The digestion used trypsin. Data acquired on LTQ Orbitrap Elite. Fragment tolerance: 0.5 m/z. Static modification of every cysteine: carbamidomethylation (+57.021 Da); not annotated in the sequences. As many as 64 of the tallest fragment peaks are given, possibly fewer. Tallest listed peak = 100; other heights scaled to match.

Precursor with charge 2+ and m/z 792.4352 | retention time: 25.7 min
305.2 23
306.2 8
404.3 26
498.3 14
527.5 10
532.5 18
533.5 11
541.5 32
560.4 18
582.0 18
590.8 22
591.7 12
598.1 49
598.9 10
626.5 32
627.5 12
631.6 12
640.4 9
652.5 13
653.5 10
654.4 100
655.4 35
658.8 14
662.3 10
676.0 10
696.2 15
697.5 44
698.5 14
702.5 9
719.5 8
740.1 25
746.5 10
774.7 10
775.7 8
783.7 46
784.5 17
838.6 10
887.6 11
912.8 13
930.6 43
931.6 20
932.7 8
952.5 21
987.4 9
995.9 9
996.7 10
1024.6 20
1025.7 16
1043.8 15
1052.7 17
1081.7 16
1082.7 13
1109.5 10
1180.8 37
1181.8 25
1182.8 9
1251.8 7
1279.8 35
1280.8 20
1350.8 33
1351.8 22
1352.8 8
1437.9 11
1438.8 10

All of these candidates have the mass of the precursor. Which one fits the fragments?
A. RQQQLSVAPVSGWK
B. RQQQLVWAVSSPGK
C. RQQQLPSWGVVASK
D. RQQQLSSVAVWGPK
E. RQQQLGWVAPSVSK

Answer: C

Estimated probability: 0.99
Interpreted peaks: 654.4 = b5, 783.7 = parent-H2O(2+), 930.6 = y9, 1180.8 = b10, 655.4 = b5 isotope, 1279.8 = b11, 1350.8 = b12, 626.5 = a5, 541.5 = b4 or b9(2+), 404.3 = y4, 1181.8 = b10 isotope, 305.2 = y3, 1351.8 = b12 isotope, 1280.8 = b11 isotope, 1024.6 = b8, 931.6 = y9 isotope, 560.4 = y6, 1081.7 = b9, 1043.8 = y10, 1082.7 = b9 isotope, 1437.9 = b13, 746.5 = y7, 1438.8 = b13 isotope, 676.0 = b12(2+), 838.6 = b7, 1251.8 = a11